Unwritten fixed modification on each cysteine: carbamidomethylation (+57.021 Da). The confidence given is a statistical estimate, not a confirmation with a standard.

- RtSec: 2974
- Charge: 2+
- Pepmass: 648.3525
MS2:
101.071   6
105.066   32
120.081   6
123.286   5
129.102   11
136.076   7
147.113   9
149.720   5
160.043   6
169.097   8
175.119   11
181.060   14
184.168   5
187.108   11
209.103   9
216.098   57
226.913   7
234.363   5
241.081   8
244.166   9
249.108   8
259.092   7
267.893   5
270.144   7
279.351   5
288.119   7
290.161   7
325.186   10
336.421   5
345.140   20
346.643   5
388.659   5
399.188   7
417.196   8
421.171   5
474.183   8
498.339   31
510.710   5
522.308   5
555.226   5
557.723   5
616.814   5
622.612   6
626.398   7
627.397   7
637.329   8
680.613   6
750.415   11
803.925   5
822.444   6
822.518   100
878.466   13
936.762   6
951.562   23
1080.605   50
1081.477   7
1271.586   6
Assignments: 175.119 y1 +R, 498.339 y4 +PLL, 626.398 y5 +Q, 822.518 y7 +PV, 951.562 y8 +E, 1080.605 y9 +E, 216.098 b2 +SQ, 345.140 b3 +E, 474.183 b4 +E, 241.081 int(EE-H2O), 259.092 int(EE), 325.186 int(PVQ), 101.071 immonium Q
Top candidate: SQEEPVQPLLR, firm
Modified residues: none
Elemental formula: C56H94N16O19
Precursor mass error: +1.8 ppm
Protein: Probable RNA polymerase II nuclear localization protein SLC7A6OS (SLC7A6OS, A0A8D1Q9Y7)
Protein positions: 64-74
Order taken from the database: S1-Q2, P5-V6, P8-L10

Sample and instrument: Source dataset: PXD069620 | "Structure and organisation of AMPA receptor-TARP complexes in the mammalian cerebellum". The biological source of the sample is Sus scrofa domesticus. Experimental condition: material: cerebellar synaptosome AMPA receptor complexes; treatment: GluA4 nanobody (Nb74) pull-down. The protein sample was treated with trypsin for digestion. The fragmentation method was HCD, and the measurements were made on Q Exactive Plus.